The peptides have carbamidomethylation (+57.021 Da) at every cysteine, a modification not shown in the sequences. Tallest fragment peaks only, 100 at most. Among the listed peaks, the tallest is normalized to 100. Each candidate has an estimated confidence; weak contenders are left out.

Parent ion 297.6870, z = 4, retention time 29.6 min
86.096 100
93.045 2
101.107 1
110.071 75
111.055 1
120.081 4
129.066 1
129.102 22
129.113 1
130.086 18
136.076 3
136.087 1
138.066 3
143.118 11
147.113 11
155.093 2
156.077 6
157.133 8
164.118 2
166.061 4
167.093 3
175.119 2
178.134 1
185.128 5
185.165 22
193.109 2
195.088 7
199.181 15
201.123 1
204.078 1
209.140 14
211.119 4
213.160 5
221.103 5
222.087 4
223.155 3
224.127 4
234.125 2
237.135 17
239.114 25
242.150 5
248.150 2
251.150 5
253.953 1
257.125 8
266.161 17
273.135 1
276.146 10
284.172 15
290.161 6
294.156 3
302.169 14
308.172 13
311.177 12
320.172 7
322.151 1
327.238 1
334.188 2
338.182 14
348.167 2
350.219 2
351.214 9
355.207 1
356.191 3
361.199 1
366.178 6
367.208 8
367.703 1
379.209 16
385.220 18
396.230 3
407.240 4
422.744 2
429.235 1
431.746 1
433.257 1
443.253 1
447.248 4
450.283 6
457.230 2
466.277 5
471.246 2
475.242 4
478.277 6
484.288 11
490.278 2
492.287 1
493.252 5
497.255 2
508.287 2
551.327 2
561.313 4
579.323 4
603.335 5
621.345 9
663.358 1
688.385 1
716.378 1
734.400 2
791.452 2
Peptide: VLIAGIHVTHK (99%)
Explained intensity: 73% | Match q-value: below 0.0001 | Source protein: Inositol polyphosphate-related phosphatase domain-containing protein (TGME49_202200, S8GNW3) | Species: Toxoplasma gondii | Precursor neutral mass: 1186.719 Da | Stretches of unproven order: V1-L2, G5-I6
Marked peaks: Imm-L/I = 86.096; Imm-K = 101.107; Imm-H = 110.071; int(AG) = 129.066; y1-H2O = 129.102; y1-NH3 = 130.086; y1 = 147.113; int(IA-CO) = 157.133; int(IA) = 185.128; a2 = 185.165; int(VT) = 201.123; int(HV-CO) = 209.140; int(TH-CO) = 211.119; b2 = 213.160; int(TH-H2O) = 221.103; int(IH-CO) = 223.155; int(HV) = 237.135; int(TH) = 239.114; int(IAG) = 242.150; int(IH) = 251.150; y2-H2O = 266.161; y2 = 284.172; y5-H2O^2 = 302.169; int(GIH) = 308.172; y5^2 = 311.177; int(HVT-H2O) = 320.172; int(HVT) = 338.182; int(IHV) = 350.219; y3-H2O = 367.208; int(AGIH) = 379.209; y3 = 385.220; y7^2 = 396.230; int(GIHV) = 407.240; y8-H2O^2 = 422.744; y8^2 = 431.746; y4-H2O = 466.277; int(HVTH) = 475.242; y4 = 484.288; y5-H2O = 603.335; y5 = 621.345; y7 = 791.452

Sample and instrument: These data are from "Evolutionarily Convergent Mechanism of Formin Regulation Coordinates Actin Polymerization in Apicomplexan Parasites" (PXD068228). organism=Toxoplasma gondii ME49. Protease for the digest: trypsin. The instrument was Orbitrap Eclipse.